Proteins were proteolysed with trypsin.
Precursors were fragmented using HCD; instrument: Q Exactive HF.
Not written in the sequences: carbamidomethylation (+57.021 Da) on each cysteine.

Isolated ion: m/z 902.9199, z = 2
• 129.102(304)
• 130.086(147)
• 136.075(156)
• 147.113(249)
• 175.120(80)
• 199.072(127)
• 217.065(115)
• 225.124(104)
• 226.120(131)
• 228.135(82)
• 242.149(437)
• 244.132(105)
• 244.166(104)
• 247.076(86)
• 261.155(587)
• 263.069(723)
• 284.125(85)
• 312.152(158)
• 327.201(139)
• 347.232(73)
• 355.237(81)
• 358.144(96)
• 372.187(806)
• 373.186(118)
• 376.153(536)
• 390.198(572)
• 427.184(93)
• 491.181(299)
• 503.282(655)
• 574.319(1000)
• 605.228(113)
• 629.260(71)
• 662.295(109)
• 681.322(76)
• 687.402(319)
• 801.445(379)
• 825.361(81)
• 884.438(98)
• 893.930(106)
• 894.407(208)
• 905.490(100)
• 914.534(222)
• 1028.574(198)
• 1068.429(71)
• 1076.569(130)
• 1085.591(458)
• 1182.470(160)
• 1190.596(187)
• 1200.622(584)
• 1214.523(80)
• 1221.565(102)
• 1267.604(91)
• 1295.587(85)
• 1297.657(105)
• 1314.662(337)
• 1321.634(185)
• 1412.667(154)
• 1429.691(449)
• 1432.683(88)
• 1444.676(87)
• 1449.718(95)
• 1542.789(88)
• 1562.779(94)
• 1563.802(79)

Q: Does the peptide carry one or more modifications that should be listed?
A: Yes, it bears oxidation on M1.

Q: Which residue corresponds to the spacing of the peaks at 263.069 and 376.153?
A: The gap comes to 113.084. The residue that fits is leucine or isoleucine (L/I), residue mass 113.084.

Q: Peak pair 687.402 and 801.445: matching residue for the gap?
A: Gap: 114.043 | Match: asparagine (N) | Residue mass: 114.043

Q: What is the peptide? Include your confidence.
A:
* M(+15.99)DLDNDGNLNIAIENK [confident, 99%]

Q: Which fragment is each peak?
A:
y5: 574.319
y3-18: 372.187
b2: 263.069
y4: 503.282
y2: 261.155
y11: 1200.622
y3: 390.198
b3: 376.153
y10: 1085.591
y13: 1429.691
y7: 801.445
y12: 1314.662
y6: 687.402
y1-18: 129.102
b4: 491.181
y1: 147.113
y8: 914.534
parent-17(2+): 894.407
y9: 1028.574
y13-17: 1412.667
y1-17: 130.086
b2-64: 199.072
b5: 605.228
y2-17: 244.132
b3-18: 358.144
b4-64: 427.184
NL internal: 228.135

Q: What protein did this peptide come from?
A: Small heat shock protein (hsp20, D8DTJ5), residues 62 to 77.

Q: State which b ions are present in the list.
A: b2, b3, b4 and b5.

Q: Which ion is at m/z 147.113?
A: The peak at m/z 147.113 is the ion y1, which here means the last residue (K), charge 1+.